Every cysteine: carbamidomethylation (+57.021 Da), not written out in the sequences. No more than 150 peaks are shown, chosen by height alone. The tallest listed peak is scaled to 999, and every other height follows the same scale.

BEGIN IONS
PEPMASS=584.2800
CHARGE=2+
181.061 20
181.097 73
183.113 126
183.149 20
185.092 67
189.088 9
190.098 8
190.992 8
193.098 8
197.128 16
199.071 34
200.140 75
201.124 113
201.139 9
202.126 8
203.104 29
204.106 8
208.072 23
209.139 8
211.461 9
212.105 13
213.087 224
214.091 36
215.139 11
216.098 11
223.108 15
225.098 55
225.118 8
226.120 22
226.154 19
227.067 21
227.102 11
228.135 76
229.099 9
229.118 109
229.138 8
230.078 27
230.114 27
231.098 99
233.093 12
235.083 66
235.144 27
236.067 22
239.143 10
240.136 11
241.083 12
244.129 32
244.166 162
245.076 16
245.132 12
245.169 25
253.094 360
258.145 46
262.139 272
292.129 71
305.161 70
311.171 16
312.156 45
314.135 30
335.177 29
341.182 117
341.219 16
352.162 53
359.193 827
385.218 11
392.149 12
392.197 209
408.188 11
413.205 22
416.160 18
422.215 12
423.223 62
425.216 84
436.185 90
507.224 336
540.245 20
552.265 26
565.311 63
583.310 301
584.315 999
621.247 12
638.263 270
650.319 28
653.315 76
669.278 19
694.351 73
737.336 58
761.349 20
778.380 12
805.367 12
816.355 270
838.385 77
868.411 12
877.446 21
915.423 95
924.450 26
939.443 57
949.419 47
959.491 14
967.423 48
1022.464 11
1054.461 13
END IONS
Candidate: IDASQTEFEK
Estimated confidence: very likely, 90%
Modified residues: none
Formula: C50H78N12O20
Theoretical neutral mass: 1166.5455 Da
Explained intensity: 7%
Backbone bonds with an ion: 6 of 9
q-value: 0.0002
From protein: Protein transport protein Sec31A (SEC31A, O94979)
Position in protein: 462-471
Precursor neutral mass: 1166.545 Da
Order not shown by the fragments: S4-Q5, F8-K10
What each peak is: 201.124 (a2+), 202.126 (a2+ iso1), 229.118 (b2+), 258.145 (y2-H2O+), 423.223 (y3+), 552.265 (y4+), 653.315 (y5+), 868.411 (y7+), 939.443 (y8+), 1054.461 (y9+)

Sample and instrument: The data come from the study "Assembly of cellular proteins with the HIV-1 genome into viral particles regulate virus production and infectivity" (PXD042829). Organism(s): Homo sapiens. Sample conditions: strain: SupT1; material: whole-cell lysate; dataset: whole-cell proteome. For digestion, trypsin was used. What were the spectra measured on? Q Exactive. Peaks come from MaxQuant's processed lists, in which most multiply charged fragments are given as 1+.